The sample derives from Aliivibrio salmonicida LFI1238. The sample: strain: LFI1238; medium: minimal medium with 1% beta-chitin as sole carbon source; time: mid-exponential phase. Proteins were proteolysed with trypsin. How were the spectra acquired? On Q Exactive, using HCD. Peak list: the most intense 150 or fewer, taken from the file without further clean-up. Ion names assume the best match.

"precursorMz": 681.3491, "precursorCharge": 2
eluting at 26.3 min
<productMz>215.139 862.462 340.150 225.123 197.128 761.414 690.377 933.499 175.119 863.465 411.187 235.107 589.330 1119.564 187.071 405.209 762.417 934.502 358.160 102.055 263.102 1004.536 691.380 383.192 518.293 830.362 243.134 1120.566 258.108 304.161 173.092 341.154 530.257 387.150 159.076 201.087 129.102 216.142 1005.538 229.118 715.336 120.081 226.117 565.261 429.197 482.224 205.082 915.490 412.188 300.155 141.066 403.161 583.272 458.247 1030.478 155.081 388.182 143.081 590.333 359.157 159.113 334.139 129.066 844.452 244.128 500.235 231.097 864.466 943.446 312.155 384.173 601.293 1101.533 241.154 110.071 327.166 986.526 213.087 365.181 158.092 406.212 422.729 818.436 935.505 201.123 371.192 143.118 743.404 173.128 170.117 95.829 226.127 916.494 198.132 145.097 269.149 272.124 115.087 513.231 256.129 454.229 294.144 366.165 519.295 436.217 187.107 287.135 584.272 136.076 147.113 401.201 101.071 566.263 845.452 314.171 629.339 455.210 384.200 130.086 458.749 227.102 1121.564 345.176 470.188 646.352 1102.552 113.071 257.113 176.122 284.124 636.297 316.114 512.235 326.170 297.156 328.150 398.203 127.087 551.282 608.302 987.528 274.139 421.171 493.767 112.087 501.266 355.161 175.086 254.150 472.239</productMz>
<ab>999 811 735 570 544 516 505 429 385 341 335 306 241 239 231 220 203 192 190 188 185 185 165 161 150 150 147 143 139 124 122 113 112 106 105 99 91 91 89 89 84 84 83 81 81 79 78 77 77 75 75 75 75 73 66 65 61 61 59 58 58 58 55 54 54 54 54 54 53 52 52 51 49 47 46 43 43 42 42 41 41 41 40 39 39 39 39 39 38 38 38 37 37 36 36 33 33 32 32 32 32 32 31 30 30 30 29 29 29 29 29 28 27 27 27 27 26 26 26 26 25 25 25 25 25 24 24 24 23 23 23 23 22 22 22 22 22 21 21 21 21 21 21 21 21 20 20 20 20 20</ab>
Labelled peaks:
175.119 y1 +R
304.161 y2 +E
405.209 y3 +T
518.293 y4 +I
589.330 y5 +A
690.377 y6 +T
761.414 y7 +A
862.462 y8 +T
933.499 y9 +A
1004.536 y10 +A
1119.564 y11 +D
243.134 b2 +EL
358.160 b3 +D
429.197 b4 +A
500.235 b5 +A
158.092 y1-NH3
287.135 y2-NH3
388.182 y3-NH3
501.266 y4-NH3
743.404 y7-H2O
844.452 y8-H2O
422.729 y8-H2O++
915.490 y9-H2O
458.247 y9-H2O++
986.526 y10-H2O
493.767 y10-H2O++
551.282 y11-H2O++
225.123 b2-H2O
340.150 b3-H2O
411.187 b4-H2O
482.224 b5-H2O
583.272 b6-H2O
102.055 a1
215.139 a2
401.201 a4
472.239 a5
115.087 AA-CO internal
143.081 AA internal
145.097 AT-CO internal
155.081 AT-H2O internal
159.076 DA-CO internal
173.092 AT internal
187.071 DA internal
201.123 LD-CO internal
213.087 TE-H2O internal
226.117 AAT-H2O internal
229.118 LD internal
231.097 TE internal
244.128 AAT internal
256.129 TAT-H2O internal
258.108 DAA internal
274.139 TAT internal
300.155 LDA internal
345.176 ATAT internal
359.157 DAAT internal
371.192 LDAA internal
112.087 immonium R-NH3
176.122 y1 isotope
216.142 a2 isotope
226.127 b2-H2O isotope
341.154 b3-H2O isotope
406.212 y3 isotope
412.188 b4-H2O isotope
458.749 y9-H2O++ isotope
519.295 y4 isotope
584.272 b6-H2O isotope
590.333 y5 isotope
691.380 y6 isotope
762.417 y7 isotope
845.452 y8-H2O isotope
863.465 y8 isotope
864.466 y8 2nd isotope
916.494 y9-H2O isotope
934.502 y9 isotope
935.505 y9 2nd isotope
987.528 y10-H2O isotope
1005.538 y10 isotope
1120.566 y11 isotope
1121.564 y11 2nd isotope
Best hit: ELDAATATAITER, high, 99%
Precursor mass error: +0.2 ppm; Explained intensity: 73%; Backbone bonds with an ion: 11 of 12; Protein: Bifunctional purine biosynthesis protein PurH (purH, B6ENA8); Protein's organism: Aliivibrio salmonicida
Looks chimeric with: DFASIDNAPEER/2 at m/z 682.31, with b2 263.102, b3 334.139, b4 421.171, y4 530.257, y5 601.293, y6 715.336, y7 830.362, y8 943.446, y9 1030.478